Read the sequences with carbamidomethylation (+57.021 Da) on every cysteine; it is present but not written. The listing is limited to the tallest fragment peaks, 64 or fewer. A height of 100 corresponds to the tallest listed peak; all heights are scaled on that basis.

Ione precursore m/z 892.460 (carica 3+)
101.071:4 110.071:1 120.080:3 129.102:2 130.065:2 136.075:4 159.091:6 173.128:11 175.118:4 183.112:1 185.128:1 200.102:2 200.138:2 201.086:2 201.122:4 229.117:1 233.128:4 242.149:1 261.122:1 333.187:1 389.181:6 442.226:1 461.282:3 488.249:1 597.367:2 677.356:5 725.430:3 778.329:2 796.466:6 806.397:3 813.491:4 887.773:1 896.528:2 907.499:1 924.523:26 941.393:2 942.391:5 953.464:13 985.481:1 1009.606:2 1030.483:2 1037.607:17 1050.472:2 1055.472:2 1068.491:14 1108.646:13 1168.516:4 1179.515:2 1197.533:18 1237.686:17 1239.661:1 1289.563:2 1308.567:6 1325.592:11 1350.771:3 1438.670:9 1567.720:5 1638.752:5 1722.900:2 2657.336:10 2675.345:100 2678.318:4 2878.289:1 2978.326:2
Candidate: VVRELQAQIAELQEDFESEKASR
ID confidence: 0.99
PTMs: none | Share of listed intensity explained: 78% | Cleavages seen: 16 of 22
Assigned peaks: p 2675.345, b(8) 924.523, y(10) 1197.533, b(11) 1237.686, b(9) 1037.607, y(9) 1068.491, y(8) 953.464, b(10) 1108.646, y(11) 1325.592, y(12) 1438.670, y(11)-NH3 1308.567, b(7) 796.466, y(14) 1638.752, y(6) 677.356, y(13) 1567.720, immonium Q 101.071, y(1) 175.118, immonium F 120.080, b(6) 725.430, b(12) 1350.771, y(7) 806.397, y(4) 461.282, int. AE 201.086, b(5) 597.367, y(10)-H2O 1179.515, int. QA 200.102, int. KA 200.138, b(15) 1722.900, a(9) 1009.606, a(8) 896.528, y(3) 333.187, int. LQ 242.149, int. ELQA 442.226, b(8)-NH3 907.499, int. IA 185.128

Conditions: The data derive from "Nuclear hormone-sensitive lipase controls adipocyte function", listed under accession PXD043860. Derived from Homo sapiens. Enzyme used for proteolysis: trypsin. Measured on Q Exactive. The peak lists were processed by MaxQuant, which moves fragments of known charge to their 1+ m/z.